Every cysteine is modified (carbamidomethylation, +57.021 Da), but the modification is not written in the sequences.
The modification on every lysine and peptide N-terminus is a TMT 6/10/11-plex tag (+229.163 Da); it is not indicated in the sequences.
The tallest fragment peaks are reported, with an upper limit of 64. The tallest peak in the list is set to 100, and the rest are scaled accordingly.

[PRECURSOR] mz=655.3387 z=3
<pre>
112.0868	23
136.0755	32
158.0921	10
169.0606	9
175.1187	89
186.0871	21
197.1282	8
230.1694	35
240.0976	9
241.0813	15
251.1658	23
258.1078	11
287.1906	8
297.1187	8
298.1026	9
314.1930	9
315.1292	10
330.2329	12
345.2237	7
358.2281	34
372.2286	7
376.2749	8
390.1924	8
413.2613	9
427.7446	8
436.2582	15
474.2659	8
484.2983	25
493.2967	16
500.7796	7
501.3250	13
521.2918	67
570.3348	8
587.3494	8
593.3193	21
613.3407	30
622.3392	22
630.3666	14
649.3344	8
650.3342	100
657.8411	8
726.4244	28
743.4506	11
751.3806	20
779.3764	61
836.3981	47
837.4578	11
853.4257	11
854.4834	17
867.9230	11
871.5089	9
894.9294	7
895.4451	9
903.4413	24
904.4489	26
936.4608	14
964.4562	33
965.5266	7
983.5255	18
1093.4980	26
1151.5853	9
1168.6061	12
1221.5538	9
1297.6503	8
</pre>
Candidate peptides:
* GAYEEGQEQLEAVRR (confidence 0.99)
Molecular formula: C80[13C]4H135N24[15N]O29 | Precursor error: -1.0 ppm | Matched intensity: 84% | Backbone bonds with an ion: 12 of 14 | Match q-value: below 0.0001
Fragment annotation: y1 = 175.1187; y4 = 501.3250; y4++ = 251.1658; y5 = 630.3666; y6 = 743.4506; y6++ = 372.2286; y7 = 871.5089; y7++ = 436.2582; y8++ = 500.7796; y10++ = 593.3193; y11++ = 657.8411; b1 = 287.1906; b2 = 358.2281; b3 = 521.2918; b4 = 650.3342; b5 = 779.3764; b6 = 836.3981; b7 = 964.4562; b8 = 1093.4980; b9 = 1221.5538; b14++ = 895.4451; y1-NH3 = 158.0921; y2-NH3 = 314.1930; y3-NH3 = 413.2613; y4-NH3 = 484.2983; y5-NH3 = 613.3407; y6-NH3 = 726.4244; y7-NH3 = 854.4834; y7-NH3++ = 427.7446; y8-NH3 = 983.5255; y10-NH3 = 1168.6061; y11-NH3 = 1297.6503; a2 = 330.2329; a3 = 493.2967; a4 = 622.3392; a5 = 751.3806; a7 = 936.4608; p-H2O+++ = 649.3344; internal GQ = 186.0871; internal QE-H2O = 240.0976; internal QE = 258.1078; internal EGQ-H2O = 297.1187; internal EGQ = 315.1292; Imm-R-NH3 = 112.0868; Imm-Y = 136.0755; cleaved tag = 230.1694

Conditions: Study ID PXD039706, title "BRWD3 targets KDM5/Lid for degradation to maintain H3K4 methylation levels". Biological source: Drosophila melanogaster. Experimental condition: material: embryos; time: 18-24 h after egg laying; extract: anti-HA immunoprecipitation; mixed conditions: BRWD3-HA IP and Oregon-R control IP, 3 replicates each. Digestion enzyme: trypsin. Fragmentation: HCD; instrument: Orbitrap Fusion.